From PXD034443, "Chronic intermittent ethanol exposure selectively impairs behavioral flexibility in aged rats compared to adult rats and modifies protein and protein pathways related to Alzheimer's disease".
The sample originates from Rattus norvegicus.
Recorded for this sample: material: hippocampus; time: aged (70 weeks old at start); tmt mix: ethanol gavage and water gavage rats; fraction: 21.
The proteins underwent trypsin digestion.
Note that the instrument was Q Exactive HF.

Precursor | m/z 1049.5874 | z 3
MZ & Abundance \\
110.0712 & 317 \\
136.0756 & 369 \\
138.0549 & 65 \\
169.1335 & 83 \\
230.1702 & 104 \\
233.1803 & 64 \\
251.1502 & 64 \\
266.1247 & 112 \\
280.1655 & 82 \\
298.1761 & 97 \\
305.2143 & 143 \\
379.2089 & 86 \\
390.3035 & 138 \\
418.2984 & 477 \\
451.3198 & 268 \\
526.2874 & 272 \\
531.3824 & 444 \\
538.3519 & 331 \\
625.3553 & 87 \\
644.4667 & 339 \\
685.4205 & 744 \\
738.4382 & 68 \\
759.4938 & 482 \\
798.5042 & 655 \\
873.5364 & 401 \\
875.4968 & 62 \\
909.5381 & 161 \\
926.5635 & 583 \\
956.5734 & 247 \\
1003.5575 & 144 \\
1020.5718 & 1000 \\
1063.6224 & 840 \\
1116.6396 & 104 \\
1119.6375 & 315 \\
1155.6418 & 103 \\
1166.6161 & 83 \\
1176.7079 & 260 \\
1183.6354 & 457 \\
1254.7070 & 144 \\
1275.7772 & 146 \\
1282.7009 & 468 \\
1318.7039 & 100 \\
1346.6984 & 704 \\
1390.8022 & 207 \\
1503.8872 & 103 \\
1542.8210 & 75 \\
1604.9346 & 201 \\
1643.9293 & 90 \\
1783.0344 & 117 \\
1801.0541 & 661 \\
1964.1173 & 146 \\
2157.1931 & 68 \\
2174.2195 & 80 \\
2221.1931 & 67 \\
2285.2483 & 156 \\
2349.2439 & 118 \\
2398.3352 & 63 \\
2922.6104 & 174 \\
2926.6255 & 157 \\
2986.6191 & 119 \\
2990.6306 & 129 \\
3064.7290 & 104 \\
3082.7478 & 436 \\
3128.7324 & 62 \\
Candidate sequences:
1. [+304.2071]-IIIDNM[+15.9949]YYPVTLDVLHQIFSK[+304.2071] 0.99
Mods: a TMTpro tag on the N-terminus, oxidation on M6 and a TMTpro tag on K21
Chemical formula: C135[13C]14H234N28[15N]4O39S
Backbone bonds with an ion: 19 of 20
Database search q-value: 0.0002
Protein: Polypyrimidine tract-binding protein 2 (Ptbp2, Q66H20)
Taxon: Rattus norvegicus
Peak annotations: Imm-H = 110.0712, Imm-Y = 136.0756, internal-LH = 251.1502, internal-HQ = 266.1247, internal-PVT-H2O = 280.1655, internal-PVT = 298.1761, cleaved tag = 305.2143, internal-LHQ = 379.2089, a1 = 390.3035, b1 = 418.2984, y1 = 451.3198, internal-PVTLD = 526.2874, b2 = 531.3824, y2 = 538.3519, internal-PVTLDV = 625.3553, b3 = 644.4667, y3 = 685.4205, b4 = 759.4938, y4 = 798.5042, b5 = 873.5364, y5-NH3 = 909.5381, y5 = 926.5635, b6-CH4SO = 956.5734, b6 = 1020.5718, y6 = 1063.6224, b7-CH4SO = 1119.6375, a7 = 1155.6418, b7-NH3 = 1166.6161, y7 = 1176.7079, b7 = 1183.6354, y8 = 1275.7772, b8-CH4SO = 1282.7009, a8 = 1318.7039, b8 = 1346.6984, y9 = 1390.8022, y10 = 1503.8872, b10 = 1542.8210, y11 = 1604.9346, y13-H2O = 1783.0344, y13 = 1801.0541, y14 = 1964.1173, b16-CH4SO = 2157.1931, b16 = 2221.1931, b17-CH4SO = 2285.2483, b17 = 2349.2439, b18-CH4SO = 2398.3352